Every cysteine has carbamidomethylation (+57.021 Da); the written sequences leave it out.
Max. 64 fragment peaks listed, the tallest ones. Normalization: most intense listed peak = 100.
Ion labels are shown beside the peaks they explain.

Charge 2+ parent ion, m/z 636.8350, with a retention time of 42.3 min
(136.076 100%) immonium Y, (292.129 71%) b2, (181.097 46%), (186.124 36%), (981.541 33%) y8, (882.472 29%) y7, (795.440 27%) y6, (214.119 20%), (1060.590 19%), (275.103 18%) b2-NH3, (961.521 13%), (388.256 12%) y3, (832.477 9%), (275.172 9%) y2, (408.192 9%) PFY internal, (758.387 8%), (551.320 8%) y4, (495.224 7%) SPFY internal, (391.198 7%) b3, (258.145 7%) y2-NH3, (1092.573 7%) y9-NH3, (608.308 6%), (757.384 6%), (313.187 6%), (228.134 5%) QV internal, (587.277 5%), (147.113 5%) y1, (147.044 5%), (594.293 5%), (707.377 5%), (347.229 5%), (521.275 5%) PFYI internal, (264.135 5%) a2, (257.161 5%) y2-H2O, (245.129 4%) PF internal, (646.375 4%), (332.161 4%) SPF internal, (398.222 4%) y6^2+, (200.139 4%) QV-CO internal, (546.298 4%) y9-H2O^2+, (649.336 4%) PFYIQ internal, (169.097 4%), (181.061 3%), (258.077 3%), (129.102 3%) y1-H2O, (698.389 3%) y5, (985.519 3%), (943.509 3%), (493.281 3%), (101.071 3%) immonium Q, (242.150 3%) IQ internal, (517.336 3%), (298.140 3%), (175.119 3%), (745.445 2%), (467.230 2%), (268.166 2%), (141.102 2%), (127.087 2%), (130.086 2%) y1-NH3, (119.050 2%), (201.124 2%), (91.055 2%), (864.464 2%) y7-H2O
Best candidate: YQVSPFYIQK [very high]
Molecular formula: C62H89N13O16
Monoisotopic mass: 1271.6550 Da
Precursor error: +0.3 ppm
Cleavages seen: 8 of 9
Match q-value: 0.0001
Neutral mass: 1271.655 Da
Stretches of unproven order: Y1-Q2

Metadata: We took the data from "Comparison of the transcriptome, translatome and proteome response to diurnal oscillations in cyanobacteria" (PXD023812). Sample source (organism): Synechocystis sp. PCC 6803 substr. GT-I. The sample: strain: PCC 6803 substrain GT-I; material: cells; medium: BG-11; setting: turbidostat photobioreactor, artificial day-night light regime, 7% CO2. The peptides result from digestion with trypsin. The instrument in this experiment was Q Exactive HF; ions were fragmented by HCD.